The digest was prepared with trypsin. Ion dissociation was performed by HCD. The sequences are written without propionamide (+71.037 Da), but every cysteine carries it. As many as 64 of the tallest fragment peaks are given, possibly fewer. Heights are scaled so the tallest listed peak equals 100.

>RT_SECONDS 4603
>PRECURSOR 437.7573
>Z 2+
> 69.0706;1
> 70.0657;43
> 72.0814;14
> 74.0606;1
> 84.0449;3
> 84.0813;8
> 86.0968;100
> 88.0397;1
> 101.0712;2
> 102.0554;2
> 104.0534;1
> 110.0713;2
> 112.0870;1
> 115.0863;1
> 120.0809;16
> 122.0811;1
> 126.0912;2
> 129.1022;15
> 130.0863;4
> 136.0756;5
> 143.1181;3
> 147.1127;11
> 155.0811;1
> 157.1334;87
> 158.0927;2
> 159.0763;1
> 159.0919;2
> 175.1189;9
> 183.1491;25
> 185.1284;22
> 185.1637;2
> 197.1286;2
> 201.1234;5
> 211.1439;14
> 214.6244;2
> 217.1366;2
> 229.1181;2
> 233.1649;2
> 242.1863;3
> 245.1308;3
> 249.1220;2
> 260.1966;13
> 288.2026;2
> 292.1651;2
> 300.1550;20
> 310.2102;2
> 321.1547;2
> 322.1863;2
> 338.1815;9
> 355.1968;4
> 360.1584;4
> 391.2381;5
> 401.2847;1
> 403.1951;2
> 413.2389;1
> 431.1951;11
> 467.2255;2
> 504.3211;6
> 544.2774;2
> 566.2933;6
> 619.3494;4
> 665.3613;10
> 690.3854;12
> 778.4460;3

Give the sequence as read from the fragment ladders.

The 2+ precursor ion, m/z 437.7573, has neutral mass 873.500 Da.

Starting from water plus a proton (19.018), the y series reads from the C-terminus:
y1 147.1127: +128.0949 = K
y2 260.1966: +113.0839 = L/I
y3 391.2381: +131.0415 = M
y4 504.3211: +113.0830 = L/I
y5 619.3494: +115.0283 = D
y6 690.3854: +71.0360 = A
Last y ion to whole peptide (MH+): 184.12 = possibly A + L/I (order not shown)

Reading, N- to C-terminus: [184.12 Da]ADLMLK (unresolved stretches are given as masses). L = Leu or Ile.

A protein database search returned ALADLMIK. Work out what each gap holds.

184.12 Da is AL, whose residues add up to 184.121.
Total: 873.499 Da calculated, 873.500 Da from the precursor.

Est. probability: 0.99
Ions assigned:
L/I immonium 86.0968
a2 157.1334
b2 185.1284
int(LAD) 300.1550
y1-H2O 129.1022
y2 260.1966
y6 690.3854
y1 147.1127
int(ADLM) 431.1951
K-NH3 immonium 84.0813
y4 504.3211
y3 391.2381
int(DL-CO) 201.1234
y1-NH3 130.0863
y5 619.3494
int(DLM) 360.1584
y2-H2O 242.1863
int(LM) 245.1308
int(DL) 229.1181
int(LM-CO) 217.1366
int(LADL) 413.2389
M immonium 104.0534
D immonium 88.0397